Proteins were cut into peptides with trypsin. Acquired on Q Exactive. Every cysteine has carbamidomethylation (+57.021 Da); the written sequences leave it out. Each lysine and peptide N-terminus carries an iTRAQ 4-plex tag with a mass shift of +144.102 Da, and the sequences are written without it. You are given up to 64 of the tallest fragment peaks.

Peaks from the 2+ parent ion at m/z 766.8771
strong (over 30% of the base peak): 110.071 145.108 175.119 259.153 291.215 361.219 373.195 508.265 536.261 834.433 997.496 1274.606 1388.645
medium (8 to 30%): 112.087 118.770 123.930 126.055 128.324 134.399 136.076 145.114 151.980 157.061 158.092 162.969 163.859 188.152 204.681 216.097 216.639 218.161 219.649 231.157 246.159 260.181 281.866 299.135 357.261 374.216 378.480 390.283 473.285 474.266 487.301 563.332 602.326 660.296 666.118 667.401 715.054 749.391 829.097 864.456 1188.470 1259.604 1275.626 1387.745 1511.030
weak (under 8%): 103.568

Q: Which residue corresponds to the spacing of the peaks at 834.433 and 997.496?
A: Taking the difference yields 163.063, in agreement with tyrosine (Y), residue mass 163.063.

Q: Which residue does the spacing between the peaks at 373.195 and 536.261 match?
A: Here the gap is 163.066, a match for tyrosine (Y) with its residue mass of 163.063.

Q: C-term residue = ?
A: Arginine, R.

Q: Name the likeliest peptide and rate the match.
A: NNYYGTSIDSVR
Match confidence: confident
Other contenders: -

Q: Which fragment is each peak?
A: 175.119 is y1 | 361.219 is y3 | 145.108 is whole tag | 997.496 is y9 | 834.433 is y8 | 259.153 is b1 | 508.265 is a3 | 373.195 is b2 | 536.261 is b3 | 1274.606 is y11 | 158.092 is y1-17 | 136.076 is imm Y | 112.087 is imm R-17 | 231.157 is a1

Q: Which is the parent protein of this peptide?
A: MAGUK p55 subfamily member 7 (Mpp7, Q8BVD5), residues 442 to 453.

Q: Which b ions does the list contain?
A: b1, b2 and b3.

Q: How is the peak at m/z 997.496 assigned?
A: The identity of the m/z 997.496 peak is y9: the last 9 residues (YGTSIDSVR), charge 1+.